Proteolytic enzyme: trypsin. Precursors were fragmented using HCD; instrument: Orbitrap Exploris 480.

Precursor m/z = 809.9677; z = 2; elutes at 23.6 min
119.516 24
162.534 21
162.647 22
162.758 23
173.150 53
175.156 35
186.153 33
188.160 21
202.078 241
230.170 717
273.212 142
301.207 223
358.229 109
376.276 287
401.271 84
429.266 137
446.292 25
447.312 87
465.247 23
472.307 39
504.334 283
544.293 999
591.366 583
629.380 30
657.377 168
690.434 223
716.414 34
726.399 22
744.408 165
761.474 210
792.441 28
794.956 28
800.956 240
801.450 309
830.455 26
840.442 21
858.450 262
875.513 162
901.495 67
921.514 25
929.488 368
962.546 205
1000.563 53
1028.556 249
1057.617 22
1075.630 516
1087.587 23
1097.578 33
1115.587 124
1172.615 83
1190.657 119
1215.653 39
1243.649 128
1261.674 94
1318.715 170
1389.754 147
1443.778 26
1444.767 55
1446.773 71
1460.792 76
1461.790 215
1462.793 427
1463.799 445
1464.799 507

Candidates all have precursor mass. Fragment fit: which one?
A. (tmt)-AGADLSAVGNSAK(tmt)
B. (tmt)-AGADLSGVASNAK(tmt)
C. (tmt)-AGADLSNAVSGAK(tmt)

C, namely (tmt)-AGADLSNAVSGAK(tmt).

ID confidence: highly likely, 90%
Annotated peaks: cleaved tag = 230.170 | a1 = 273.212 | b1 = 301.207 | b2 = 358.229 | y1 = 376.276 | a3 = 401.271 | b3 = 429.266 | y2 = 447.312 | y3 = 504.334 | b4 = 544.293 | y4 = 591.366 | a5 = 629.380 | b5 = 657.377 | y5 = 690.434 | a6 = 716.414 | b6-H2O = 726.399 | b6 = 744.408 | y6 = 761.474 | precursor-H2O^2+ = 800.956 | precursor-NH3^2+ = 801.450 | a7 = 830.455 | b7-H2O = 840.442 | b7 = 858.450 | y7 = 875.513 | a8 = 901.495 | b8 = 929.488 | y8 = 962.546 | a9 = 1000.563 | b9 = 1028.556 | y9-H2O = 1057.617 | y9 = 1075.630 | a10 = 1087.587 | b10-H2O = 1097.578 | b10 = 1115.587 | b11 = 1172.615 | y10 = 1190.657 | a12 = 1215.653 | b12 = 1243.649 | y12 = 1318.715